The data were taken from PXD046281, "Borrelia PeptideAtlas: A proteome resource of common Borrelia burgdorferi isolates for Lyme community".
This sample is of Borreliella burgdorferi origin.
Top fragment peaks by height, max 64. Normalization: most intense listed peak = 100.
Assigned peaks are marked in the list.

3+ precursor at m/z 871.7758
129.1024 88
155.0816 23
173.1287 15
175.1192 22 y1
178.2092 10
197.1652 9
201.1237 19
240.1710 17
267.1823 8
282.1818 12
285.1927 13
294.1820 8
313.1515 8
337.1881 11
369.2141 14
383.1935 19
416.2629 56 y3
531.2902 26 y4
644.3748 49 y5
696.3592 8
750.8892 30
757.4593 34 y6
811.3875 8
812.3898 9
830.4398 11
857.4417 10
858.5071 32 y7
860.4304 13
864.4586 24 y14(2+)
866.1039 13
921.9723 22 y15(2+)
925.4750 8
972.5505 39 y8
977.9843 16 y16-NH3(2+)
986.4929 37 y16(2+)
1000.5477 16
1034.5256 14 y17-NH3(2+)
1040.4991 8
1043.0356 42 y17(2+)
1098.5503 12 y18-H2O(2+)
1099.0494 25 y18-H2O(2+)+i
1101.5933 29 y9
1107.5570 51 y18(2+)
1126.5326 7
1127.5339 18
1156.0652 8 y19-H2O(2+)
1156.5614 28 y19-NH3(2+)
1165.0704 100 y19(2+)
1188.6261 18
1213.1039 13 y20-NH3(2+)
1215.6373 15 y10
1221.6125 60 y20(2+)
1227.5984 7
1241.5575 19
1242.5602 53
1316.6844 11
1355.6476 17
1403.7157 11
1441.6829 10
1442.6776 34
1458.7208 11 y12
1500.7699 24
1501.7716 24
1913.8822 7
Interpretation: (+42.01)-KIDELEDRINENENTILDLQR at M+1 (confidence 0.90)
Calculated monoisotopic mass: 2611.3089 Da; Matched intensity: 53%; Bonds covered: 17 of 20; Observed mass: 2612.306 Da (M+1 peak)